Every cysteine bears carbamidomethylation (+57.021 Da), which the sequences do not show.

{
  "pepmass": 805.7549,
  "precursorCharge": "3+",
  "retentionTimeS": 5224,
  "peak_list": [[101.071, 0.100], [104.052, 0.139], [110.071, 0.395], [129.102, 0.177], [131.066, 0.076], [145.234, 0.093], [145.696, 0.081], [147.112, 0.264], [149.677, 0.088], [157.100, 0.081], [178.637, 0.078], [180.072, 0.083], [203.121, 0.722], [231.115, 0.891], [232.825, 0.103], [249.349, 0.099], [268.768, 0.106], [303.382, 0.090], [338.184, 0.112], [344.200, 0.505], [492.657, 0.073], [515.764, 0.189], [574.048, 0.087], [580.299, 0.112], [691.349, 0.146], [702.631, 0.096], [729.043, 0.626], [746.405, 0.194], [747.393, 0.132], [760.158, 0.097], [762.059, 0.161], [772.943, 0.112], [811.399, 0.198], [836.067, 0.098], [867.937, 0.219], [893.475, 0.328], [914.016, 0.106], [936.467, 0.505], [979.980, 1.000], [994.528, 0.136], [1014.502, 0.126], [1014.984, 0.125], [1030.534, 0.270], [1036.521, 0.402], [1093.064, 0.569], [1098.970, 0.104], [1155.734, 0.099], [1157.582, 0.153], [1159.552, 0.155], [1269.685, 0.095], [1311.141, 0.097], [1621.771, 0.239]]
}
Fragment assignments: Q immonium 101.071, M immonium 104.052, H immonium 110.071, y1-H2O+ 129.102, y1+ 147.112, a2+ 203.121, b2+ 231.115, int. LSH 338.184, b3+ 344.200, y8++ 515.764, y9++ 580.299, y17+++ 691.349, y18+++ 729.043, y6+ 746.405, y13++ 811.399, y14++ 867.937, y7+ 893.475, y15++ 936.467, y16++ 979.980, b9+ 994.528, b17++ 1014.502, y8+ 1030.534, y17++ 1036.521, y18++ 1093.064, b10+ 1157.582, y9+ 1159.552, y13+ 1621.771
Sequence: MVLLSHIEAYVEHFTQEQLK, probability 99%
Mods: none; Chemical formula: C110H171N27O32S; Calculated mass: 2414.2304 Da; Precursor error: +5.2 ppm; Share of listed intensity explained: 78%; From protein: Protein-associating with the carboxyl-terminal domain of ezrin (SCYL3, Q8IZE3); Taxon: Homo sapiens; Precursor neutral mass: 2414.243 Da; Stretches of unproven order: M1-V2, E8-A9, T15-E17, Q18-L19

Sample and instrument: organism=Homo sapiens. enzyme=trypsin. Spectra were acquired by HCD fragmentation.